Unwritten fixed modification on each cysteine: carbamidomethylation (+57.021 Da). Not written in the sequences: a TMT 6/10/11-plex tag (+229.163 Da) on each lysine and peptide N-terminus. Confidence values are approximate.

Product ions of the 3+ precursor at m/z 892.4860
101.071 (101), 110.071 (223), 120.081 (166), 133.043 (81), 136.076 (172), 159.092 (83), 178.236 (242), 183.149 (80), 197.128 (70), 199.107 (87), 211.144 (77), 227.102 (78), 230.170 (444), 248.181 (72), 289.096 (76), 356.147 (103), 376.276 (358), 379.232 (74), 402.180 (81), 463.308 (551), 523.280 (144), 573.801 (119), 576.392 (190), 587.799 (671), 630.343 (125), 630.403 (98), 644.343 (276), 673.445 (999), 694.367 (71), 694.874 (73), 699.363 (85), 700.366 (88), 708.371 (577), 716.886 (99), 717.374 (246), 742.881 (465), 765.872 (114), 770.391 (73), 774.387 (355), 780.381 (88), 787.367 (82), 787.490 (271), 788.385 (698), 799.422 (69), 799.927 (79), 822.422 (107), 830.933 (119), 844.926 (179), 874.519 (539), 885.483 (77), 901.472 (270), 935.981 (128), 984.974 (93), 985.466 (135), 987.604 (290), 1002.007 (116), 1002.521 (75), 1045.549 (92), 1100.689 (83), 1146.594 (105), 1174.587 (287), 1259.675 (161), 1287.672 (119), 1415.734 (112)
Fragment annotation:
ion	m/z
y1 +K	376.276
y2 +S	463.308
y3 +L	576.392
y4 +P	673.445
y5 +N	787.490
y6 +S	874.519
y7 +I	987.604
y8 +I	1100.689
b4	717.374
b7 +LSQ	1045.549
b7^2	523.280
b8 +E	1174.587
b8^2	587.799
b9 +I	1287.672
b9^2	644.343
b10 +Q	1415.734
b10^2	708.371
b11^2 +C	788.385
b12^2 +I	844.926
b13^2 +I	901.472
b15^2 +SN	1002.007
b4-18	699.363
b14-18^2	935.981
a8	1146.594
a9	1259.675
internal-PL-28	183.149
internal-PL	211.144
internal-QC	289.096
internal-IQC	402.180
imm. Q	101.071
imm. C(cam)	133.043
cleaved tag	230.170
Top candidate: RESDLSQEIQCIISNPLSK (prob. 0.99)
Chemical formula: C108[13C]8H197N29[15N]2O38S; Error: -0.1 ppm; Share of listed intensity explained: 68%; Backbone bonds with an ion: 13 of 18; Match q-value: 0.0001; Source protein: Ig-like domain-containing protein (IGSF3, A0ABI8A3X5); Protein positions: 1106-1124; Organism: Felis catus; Neutral mass: 2674.436 Da; Order taken from the database: R1-D4, L5-Q7

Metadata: The biological material was derived from Felis catus. Sample conditions: material: kidney medulla. The protease here was trypsin. Recorded on Orbitrap Fusion Lumos.